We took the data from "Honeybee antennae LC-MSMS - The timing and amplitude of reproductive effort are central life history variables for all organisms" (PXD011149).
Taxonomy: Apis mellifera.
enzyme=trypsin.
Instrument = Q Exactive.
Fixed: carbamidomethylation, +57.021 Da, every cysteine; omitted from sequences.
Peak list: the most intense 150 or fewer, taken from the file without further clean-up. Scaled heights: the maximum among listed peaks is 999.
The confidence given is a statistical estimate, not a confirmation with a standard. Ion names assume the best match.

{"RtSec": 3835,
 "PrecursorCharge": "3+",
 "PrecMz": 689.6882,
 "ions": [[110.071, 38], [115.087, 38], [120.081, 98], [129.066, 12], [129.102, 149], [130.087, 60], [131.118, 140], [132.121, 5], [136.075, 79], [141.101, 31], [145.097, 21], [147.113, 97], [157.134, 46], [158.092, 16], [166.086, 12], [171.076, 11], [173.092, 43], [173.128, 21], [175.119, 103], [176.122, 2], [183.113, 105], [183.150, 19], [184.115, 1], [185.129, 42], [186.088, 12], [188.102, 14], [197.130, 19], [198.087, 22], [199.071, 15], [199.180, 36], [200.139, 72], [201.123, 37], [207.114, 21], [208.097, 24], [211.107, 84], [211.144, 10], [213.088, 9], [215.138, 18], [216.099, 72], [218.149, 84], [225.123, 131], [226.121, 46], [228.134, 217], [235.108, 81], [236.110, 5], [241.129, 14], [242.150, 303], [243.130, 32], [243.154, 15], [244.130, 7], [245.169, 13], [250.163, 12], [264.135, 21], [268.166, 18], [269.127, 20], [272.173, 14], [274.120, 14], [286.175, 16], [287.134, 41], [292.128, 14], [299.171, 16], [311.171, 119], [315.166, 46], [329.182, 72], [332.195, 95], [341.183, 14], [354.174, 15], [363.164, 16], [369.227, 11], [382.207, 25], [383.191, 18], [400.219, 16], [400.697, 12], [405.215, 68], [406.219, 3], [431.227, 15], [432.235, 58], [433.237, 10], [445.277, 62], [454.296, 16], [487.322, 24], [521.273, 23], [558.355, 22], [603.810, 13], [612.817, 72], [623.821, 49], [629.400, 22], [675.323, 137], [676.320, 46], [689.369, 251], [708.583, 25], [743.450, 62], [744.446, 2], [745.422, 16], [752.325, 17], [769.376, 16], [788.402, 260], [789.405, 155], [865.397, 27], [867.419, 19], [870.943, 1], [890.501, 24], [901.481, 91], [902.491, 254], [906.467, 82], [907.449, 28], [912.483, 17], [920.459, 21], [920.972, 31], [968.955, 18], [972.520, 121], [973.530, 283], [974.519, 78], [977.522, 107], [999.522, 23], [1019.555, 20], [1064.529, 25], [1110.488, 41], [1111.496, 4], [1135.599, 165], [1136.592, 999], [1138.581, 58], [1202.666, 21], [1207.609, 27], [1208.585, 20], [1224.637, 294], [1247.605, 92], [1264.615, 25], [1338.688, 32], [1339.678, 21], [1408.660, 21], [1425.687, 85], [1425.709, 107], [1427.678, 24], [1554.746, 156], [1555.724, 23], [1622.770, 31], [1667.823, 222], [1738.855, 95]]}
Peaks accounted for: no ion series assigned
Call: unidentified
Observed mass: 2066.043 Da